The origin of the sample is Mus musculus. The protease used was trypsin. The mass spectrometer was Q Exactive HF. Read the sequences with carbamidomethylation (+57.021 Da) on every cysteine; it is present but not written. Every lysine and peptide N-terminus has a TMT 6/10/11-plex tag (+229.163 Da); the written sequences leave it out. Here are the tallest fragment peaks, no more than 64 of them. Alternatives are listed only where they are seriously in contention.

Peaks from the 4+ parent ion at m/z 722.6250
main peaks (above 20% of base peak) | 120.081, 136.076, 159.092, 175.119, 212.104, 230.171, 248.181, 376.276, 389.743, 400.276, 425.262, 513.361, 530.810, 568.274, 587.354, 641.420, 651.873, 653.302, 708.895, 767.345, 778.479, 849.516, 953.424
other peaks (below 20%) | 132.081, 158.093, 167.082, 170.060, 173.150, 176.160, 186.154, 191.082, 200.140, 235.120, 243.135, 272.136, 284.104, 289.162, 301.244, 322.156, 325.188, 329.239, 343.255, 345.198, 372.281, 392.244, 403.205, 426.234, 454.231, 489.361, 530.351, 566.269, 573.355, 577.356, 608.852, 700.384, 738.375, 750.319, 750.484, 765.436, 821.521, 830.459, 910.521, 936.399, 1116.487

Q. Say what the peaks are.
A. 175.119 y1, 289.162 y2, 403.205 y3, 566.269 y4, 653.302 y5, 767.345 y6, 953.424 y7, 1116.487 y8, 400.276 b2, 513.361 b3, 641.420 b4, 778.479 b5, 389.743 b5^2+, 849.516 b6, 425.262 b6^2+, 530.810 b8^2+, 587.354 b9^2+, 651.873 b10^2+, 708.895 b11^2+, 765.436 b12^2+, 158.093 y1-NH3, 272.136 y2-NH3, 750.319 y6-NH3, 936.399 y7-NH3, 700.384 b11-NH3^2+, 372.281 a2, 750.484 a5, 821.521 a6, 212.104 internal-PN, 243.135 internal-LE, 325.188 internal-PNL, 454.231 internal-PNLE, 568.274 internal-PNLEN, 136.076 immonium Y, 159.092 immonium W, 230.171 intact tag

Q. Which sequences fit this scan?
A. GIIQHAPNLENIELYWNSYNNR (prob. 99%)

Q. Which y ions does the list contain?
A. y1, y2, y3, y4, y5, y6, y7 and y8.

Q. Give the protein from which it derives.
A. Protein NDRG2 (Ndrg2, Q9QYG0), residues 219 to 240.